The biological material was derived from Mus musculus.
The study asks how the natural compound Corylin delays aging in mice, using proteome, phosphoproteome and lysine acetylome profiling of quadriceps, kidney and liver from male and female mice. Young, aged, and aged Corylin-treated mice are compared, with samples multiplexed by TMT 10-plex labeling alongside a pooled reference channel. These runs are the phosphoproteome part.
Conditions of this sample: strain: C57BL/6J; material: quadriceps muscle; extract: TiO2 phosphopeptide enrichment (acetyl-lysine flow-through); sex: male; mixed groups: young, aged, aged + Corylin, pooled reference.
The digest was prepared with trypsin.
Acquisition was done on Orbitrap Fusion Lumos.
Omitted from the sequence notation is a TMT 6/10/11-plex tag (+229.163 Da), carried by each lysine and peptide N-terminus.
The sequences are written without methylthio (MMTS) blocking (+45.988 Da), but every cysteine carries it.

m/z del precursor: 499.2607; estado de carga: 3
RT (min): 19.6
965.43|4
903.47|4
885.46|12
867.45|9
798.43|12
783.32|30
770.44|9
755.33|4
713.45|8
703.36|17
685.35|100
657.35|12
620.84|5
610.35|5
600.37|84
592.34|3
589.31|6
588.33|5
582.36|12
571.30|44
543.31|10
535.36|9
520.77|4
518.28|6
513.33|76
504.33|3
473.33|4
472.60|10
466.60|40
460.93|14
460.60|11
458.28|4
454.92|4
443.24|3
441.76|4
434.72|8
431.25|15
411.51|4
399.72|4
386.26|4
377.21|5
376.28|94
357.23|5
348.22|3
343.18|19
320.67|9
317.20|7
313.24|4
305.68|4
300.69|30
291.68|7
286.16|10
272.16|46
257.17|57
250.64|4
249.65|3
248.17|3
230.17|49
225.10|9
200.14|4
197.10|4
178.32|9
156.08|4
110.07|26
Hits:
1) SNS[Phospho]ANISHK	high
Mods: phosphorylation on S3 | Monoisotopic mass: 1494.7598 Da | Error: +0.3 ppm | Bonds covered: 6 of 8 | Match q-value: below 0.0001 | Source protein: Nebulin (Neb, A0A571BF58) | Position in protein: 3958-3966 | Protein's organism: Mus musculus | Residues whose order the peaks leave open: S3-N5
What each peak is:
965.43|4 = b_7-H2O+
903.47|4 = ?
885.46|12 = b_7-H3PO4+
867.45|9 = ?
798.43|12 = b_6-H3PO4+
783.32|30 = b_5+
770.44|9 = ?
755.33|4 = a_5+
713.45|8 = y_4+
703.36|17 = ?
685.35|100 = b_5-H3PO4+
657.35|12 = ?
620.84|5 = ?
610.35|5 = ?
600.37|84 = y_3+
592.34|3 = ?
589.31|6 = ?
588.33|5 = ?
582.36|12 = y_3-H2O+
571.30|44 = b_4-H3PO4+
543.31|10 = ?
535.36|9 = ?
520.77|4 = ?
518.28|6 = ?
513.33|76 = y_2+
504.33|3 = ?
473.33|4 = ?
472.60|10 = ?
466.60|40 = parent-H3PO4+++
460.93|14 = ?
460.60|11 = ?
458.28|4 = ?
454.92|4 = ?
443.24|3 = ?
441.76|4 = ?
434.72|8 = ?
431.25|15 = b_2+
411.51|4 = ?
399.72|4 = ?
386.26|4 = ?
377.21|5 = ?
376.28|94 = y_1+
357.23|5 = y_4++
348.22|3 = y_4-H2O++
343.18|19 = ?
320.67|9 = ?
317.20|7 = b_1+
313.24|4 = ?
305.68|4 = ?
300.69|30 = y_3++
291.68|7 = y_3-H2O++
286.16|10 = ?
272.16|46 = ?
257.17|57 = y_2++
250.64|4 = ?
249.65|3 = ?
248.17|3 = ?
230.17|49 = tag ion
225.10|9 = int. SH
200.14|4 = ?
197.10|4 = int. SH-CO
178.32|9 = ?
156.08|4 = ?
110.07|26 = immonium H